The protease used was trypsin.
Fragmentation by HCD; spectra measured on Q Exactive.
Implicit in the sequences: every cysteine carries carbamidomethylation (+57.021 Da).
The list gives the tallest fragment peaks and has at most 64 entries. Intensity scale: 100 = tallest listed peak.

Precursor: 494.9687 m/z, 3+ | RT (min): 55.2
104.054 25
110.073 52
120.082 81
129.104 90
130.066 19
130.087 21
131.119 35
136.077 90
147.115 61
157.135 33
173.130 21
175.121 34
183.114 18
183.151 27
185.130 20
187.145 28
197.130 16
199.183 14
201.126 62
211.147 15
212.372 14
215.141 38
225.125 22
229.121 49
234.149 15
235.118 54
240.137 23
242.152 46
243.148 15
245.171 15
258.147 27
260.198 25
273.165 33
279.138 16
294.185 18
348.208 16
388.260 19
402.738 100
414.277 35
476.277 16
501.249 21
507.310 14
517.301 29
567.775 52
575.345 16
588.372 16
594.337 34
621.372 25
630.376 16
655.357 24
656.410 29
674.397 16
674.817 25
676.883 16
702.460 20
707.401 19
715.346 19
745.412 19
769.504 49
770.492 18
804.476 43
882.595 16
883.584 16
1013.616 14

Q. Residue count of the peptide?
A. Number of residues: 13.

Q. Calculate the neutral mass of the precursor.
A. Take the m/z, subtract 1.00728, multiply what remains by 3, and you get 1481.884 Da.

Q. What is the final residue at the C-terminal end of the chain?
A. Lysine, written K.

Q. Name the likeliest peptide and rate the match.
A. {"LQVEMILNKPGLK": "confident, 99%"}

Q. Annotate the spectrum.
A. 104.05 immonium M; 129.10 y(1)-H2O+; 130.09 y(1)-NH3+; 147.12 y(1)+; 225.13 b(2)-NH3+; 242.15 b(2)+; 260.20 y(2)+; 414.28 y(4)+; 507.31 y(9)++; 621.37 y(11)++; 656.41 y(6)+; 676.88 y(12)-NH3++; 769.50 y(7)+; 882.60 y(8)+; 1013.62 y(9)+

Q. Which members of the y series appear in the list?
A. y1, y2, y4, y6, y7, y8, y9 and y11.